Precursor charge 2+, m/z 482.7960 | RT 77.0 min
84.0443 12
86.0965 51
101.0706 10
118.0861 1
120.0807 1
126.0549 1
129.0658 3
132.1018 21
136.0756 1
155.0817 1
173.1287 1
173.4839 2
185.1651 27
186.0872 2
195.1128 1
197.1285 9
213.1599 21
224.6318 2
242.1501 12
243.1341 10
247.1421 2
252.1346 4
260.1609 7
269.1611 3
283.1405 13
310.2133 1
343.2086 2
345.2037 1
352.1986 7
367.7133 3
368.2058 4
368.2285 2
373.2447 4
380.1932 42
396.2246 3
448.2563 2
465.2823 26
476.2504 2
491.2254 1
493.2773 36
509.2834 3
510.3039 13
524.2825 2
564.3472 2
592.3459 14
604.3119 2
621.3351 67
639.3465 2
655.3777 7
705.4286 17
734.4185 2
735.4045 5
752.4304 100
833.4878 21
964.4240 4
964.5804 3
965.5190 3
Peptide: LVLEHLQL
Reliability: moderate
Lower-ranked matches: LVPPGQIQI (very weak)
The fragments do not clearly separate these candidates.
Observed mass: 963.577 Da
Explained peaks (top candidate): 84.04: imm(E-H2O); 86.10: imm(L/I); 101.07: imm(Q); 132.10: y1; 185.17: a2; 213.16: b2; 242.15: y2-H2O; 243.13: y2-NH3; 247.14: y4-NH3²⁺; 260.16: y2; 367.71: y6-H2O²⁺; 368.21: y6-NH3²⁺; 373.24: y3; 380.19: internal LEH; 493.28: y4-NH3; 510.30: y4; 564.35: a5; 592.35: b5; 621.34: y5-H2O; 639.35: y5; 705.43: b6; 734.42: y6-H2O; 735.40: y6-NH3; 752.43: y6; 833.49: b7; 964.58: precursor

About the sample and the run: The sample was prepared from Homo sapiens. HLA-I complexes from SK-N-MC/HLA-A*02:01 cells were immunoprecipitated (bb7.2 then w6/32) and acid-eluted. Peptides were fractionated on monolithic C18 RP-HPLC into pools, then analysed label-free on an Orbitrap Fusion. The sample: run type: fraction series; strain: SK-N-MC expressing HLA-A*02:01; material: cells; health: Ewing sarcoma; treatment: untreated; extract: HLA class I peptides (bb7.2 immunoprecipitation); fraction: 1. Was there a digestion step? No, the peptides were measured without protease treatment. Acquired on Orbitrap Fusion.